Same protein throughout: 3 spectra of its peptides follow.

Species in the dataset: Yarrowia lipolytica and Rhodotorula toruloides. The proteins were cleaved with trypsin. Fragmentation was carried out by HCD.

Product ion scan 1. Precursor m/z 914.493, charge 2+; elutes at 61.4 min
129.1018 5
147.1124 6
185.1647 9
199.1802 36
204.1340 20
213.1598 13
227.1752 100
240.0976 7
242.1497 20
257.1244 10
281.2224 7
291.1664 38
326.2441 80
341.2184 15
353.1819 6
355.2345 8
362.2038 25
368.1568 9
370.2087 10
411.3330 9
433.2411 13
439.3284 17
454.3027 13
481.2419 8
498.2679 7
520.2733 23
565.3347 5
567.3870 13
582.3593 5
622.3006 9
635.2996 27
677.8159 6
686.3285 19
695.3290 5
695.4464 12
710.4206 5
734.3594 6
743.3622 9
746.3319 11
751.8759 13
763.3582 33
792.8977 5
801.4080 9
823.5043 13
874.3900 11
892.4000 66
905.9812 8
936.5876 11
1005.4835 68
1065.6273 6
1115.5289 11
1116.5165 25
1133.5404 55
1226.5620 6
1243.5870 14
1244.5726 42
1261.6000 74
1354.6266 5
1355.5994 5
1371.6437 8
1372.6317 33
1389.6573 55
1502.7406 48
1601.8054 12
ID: LLVLQQQLEQDSAASGK
P(correct): 0.99
What each peak is:
129.1018  y1-H2O
147.1124  y1
185.1647  int(LV-CO)
199.1802  a2
204.1340  y2
213.1598  int(LV)
227.1752  b2
242.1497  int(LQ)
257.1244  int(QQ)
291.1664  y3
326.2441  b3
341.2184  int(VLQ)
362.2038  y4
370.2087  int(LQQ)
411.3330  a4
433.2411  y5
439.3284  b4
454.3027  int(LVLQ)
498.2679  int(LQQQ)
520.2733  y6
567.3870  b5
622.3006  y12-H2O 2+
635.2996  y7
686.3285  y13-H2O 2+
695.3290  y13 2+
695.4464  b6
743.3622  y14-NH3 2+
746.3319  y8-NH3
751.8759  y14 2+
763.3582  y8
792.8977  y15-NH3 2+
801.4080  y15 2+
823.5043  b7
874.3900  y9-H2O
892.4000  y9
905.9812  precursor-NH3 2+
936.5876  b8
1005.4835  y10
1065.6273  b9
1115.5289  y11-H2O
1116.5165  y11-NH3
1133.5404  y11
1243.5870  y12-H2O
1244.5726  y12-NH3
1261.6000  y12
1371.6437  y13-H2O
1372.6317  y13-NH3
1389.6573  y13
1502.7406  y14
1601.8054  y15

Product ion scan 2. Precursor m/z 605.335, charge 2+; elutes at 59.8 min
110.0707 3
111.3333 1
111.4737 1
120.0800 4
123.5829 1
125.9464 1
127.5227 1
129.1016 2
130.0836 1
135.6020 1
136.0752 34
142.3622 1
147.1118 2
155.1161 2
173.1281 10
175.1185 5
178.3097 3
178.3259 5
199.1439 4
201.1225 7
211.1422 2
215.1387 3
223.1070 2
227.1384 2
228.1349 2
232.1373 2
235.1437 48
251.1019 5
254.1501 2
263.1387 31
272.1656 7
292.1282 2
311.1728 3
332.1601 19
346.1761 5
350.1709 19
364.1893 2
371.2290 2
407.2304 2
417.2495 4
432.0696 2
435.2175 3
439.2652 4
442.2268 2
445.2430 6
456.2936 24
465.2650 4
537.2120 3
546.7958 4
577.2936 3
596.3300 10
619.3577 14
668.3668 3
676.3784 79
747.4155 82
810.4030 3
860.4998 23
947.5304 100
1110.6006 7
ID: VYSLAGYPLAR
P(correct): 0.99
What each peak is:
136.0752  imm Y
173.1281  int(SL-CO)
175.1185  y1
201.1225  int(SL)
211.1422  int(PL)
223.1070  int(YS-CO)
235.1437  a2
251.1019  int(YS)
263.1387  b2
292.1282  int(AGY)
332.1601  b3-H2O
346.1761  int(YSL-H2O)
350.1709  b3
364.1893  int(YSL)
439.2652  y4-NH3
445.2430  b4-H2O
456.2936  y4
465.2650  y9-H2O 2+
546.7958  y10-H2O 2+
596.3300  precursor-H2O 2+
619.3577  y5
676.3784  y6
747.4155  y7
860.4998  y8
947.5304  y9
1110.6006  y10

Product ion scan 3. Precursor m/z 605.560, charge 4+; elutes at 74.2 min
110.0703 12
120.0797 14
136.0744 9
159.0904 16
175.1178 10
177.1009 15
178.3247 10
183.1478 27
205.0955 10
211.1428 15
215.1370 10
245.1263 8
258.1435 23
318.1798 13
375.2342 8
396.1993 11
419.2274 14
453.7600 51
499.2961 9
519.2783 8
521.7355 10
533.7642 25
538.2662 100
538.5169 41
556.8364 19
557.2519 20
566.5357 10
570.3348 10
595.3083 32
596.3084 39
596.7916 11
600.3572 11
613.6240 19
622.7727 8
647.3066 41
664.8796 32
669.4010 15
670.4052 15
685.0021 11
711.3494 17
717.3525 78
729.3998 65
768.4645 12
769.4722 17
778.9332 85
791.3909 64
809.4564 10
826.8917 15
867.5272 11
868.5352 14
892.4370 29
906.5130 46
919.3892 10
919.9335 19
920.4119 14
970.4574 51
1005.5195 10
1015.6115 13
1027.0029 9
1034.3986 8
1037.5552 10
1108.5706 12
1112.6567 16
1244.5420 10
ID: VGLPLTWDEYHAMPPSHLISR
P(correct): 0.99
What each peak is:
110.0703  imm H
136.0744  imm Y
159.0904  imm W
175.1178  y1
245.1263  y2-NH3
375.2342  y3
453.7600  y8 2+
519.2783  y9 2+
538.2662  y18 4+
538.5169  y18 4+ 13C
566.5357  y19 4+
613.6240  y15 3+
647.3066  y16 3+
685.0021  y17 3+
717.3525  y18 3+
809.4564  y7
826.8917  y14 2+
906.5130  y8
919.9335  y15 2+
970.4574  y16 2+
1027.0029  y17 2+
1037.5552  y9

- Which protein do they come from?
  Vacuolar assembling/sorting protein VPS16 (FGENESH: predicted gene_3.246, A0A0K3C891, Rhodotorula toruloides).

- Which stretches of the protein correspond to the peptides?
  VYSLAGYPLAR (23-33), VGLPLTWDEYHAMPPSHLISR (491-511), LLVLQQQLEQDSAASGK (792-808).

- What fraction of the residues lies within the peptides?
  49 of 956 residues (5%).